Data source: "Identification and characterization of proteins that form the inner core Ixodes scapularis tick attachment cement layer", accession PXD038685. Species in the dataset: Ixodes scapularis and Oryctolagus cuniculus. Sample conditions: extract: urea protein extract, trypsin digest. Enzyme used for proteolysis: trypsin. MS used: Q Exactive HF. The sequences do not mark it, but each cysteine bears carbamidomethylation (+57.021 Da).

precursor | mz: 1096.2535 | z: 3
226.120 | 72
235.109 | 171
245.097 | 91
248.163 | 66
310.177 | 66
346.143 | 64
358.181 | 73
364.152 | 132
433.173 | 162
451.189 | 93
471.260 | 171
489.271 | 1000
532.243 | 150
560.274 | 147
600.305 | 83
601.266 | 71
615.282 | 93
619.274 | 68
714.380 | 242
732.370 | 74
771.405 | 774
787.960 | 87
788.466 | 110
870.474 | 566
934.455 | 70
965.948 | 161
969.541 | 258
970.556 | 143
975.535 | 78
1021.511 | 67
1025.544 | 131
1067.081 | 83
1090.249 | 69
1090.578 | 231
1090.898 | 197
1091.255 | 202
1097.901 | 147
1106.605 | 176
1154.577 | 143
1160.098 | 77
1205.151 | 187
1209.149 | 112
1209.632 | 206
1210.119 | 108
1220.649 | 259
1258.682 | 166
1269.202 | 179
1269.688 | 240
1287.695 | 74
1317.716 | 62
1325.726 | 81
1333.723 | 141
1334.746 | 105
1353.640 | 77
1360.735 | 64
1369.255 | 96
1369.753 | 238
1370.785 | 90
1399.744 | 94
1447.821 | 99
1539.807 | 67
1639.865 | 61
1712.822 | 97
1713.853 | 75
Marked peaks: 248.163 y2; 489.271 y5; 714.380 y7; 771.405 y8; 870.474 y9; 969.541 y10; 1106.605 y11; 1220.649 y12; 1333.723 y13; 787.960 y15++; 1067.081 y20++; 1205.151 y22++; 1269.202 y23++; 1325.726 y24++; 1369.255 y25++; 235.109 b2; 364.152 b3; 451.189 b4; 1025.544 b9; 1154.577 b10; 1712.822 b15; 1209.149 b21++; 1258.682 b22++; 1399.744 b25++; 471.260 y5-H2O; 600.305 y6-NH3; 1360.735 y25-NH3++; 346.143 b3-H2O; 433.173 b4-H2O; 532.243 b5-H2O; 619.274 b6-H2O; 732.370 b7-H2O; 1090.249 parent-H2O+++; 1090.578 parent-NH3+++; 226.120 int PQ; 788.466 y15++ 13C; 1369.753 y25++ 13C
Top candidate: SFESVSLKFESWGLDKLLNHVVGPQPGSTK, confident
Modified residues: none | Theoretical neutral mass: 3285.7034 Da | Matched intensity: 70% | Backbone bonds with an ion: 19 of 29 | Observed mass: 3285.739 Da | Order not shown by the fragments: S1-F2, S11-D15, K16-L17, P24-Q25, P26-S28, T29-K30